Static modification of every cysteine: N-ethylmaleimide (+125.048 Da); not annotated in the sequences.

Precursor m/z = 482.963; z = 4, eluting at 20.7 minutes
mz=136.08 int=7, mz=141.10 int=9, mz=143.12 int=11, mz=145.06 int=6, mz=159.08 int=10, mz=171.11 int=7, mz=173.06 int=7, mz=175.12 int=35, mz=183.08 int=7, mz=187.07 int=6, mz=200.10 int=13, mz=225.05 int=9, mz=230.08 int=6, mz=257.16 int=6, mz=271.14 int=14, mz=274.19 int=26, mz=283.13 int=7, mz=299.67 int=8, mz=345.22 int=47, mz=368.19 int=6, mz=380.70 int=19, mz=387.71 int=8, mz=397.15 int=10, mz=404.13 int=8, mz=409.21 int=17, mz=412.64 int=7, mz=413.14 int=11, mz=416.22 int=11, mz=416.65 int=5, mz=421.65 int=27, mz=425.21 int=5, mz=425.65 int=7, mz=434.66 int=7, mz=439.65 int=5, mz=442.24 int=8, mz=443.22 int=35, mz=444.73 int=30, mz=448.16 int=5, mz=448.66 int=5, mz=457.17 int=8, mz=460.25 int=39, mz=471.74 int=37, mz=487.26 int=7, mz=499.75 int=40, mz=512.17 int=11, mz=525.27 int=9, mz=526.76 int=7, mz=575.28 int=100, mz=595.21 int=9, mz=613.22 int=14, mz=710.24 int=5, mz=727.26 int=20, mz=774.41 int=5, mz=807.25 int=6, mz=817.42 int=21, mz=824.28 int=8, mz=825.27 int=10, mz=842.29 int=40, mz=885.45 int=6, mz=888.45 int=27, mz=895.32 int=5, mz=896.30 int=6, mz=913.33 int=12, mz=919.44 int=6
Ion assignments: y1 +R (175.12); y2 +V (274.19); y3 +A (345.22); y4 +D (460.25); y5 +D (575.28); y6 +K(gg) (817.42); y6++ (409.21); y7 +A (888.45); y7++ (444.73); b2 +DG (173.06); b4 +SH (397.15); b5 +D (512.17); b6 +T (613.22); b7 +N (727.26); b8 +D (842.29); b8++ (421.65); b9 +A (913.33); b9++ (457.17); y2-NH3 (257.16); y4-H2O (442.24); y4-NH3 (443.22); y8-H2O++ (499.75); b6-H2O (595.21); b7-NH3 (710.24); b8-H2O (824.28); b8-NH3 (825.27); b8-H2O++ (412.64); b8-NH3++ (413.14); b9-H2O (895.32); b9-NH3 (896.30); b9-H2O++ (448.16); b9-NH3++ (448.66); a2 (145.06); AV-CO internal (143.12); DA-CO internal (159.08); AV internal (171.11); DA internal (187.07); AQ internal (200.10); ND internal (230.08); AQA internal (271.14)
Best candidate: DGSHDTNDAQAK(gg)DDAVR (99%)
Chemical formula: C74H117N27O34
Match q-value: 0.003
Precursor neutral mass: 1927.823 Da
Stretches of unproven order: D1-G2, S3-H4

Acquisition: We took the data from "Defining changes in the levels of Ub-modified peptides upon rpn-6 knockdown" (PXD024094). Sample organism: Caenorhabditis elegans. Sample conditions: material: whole worms; genotype: wild type; time: day 5 of adulthood; extract: diGly (K-ε-GG) peptide enrichment; treatment: rpn-6 RNAi. enzyme=trypsin. Instrument = Q Exactive HF; fragmentation = HCD.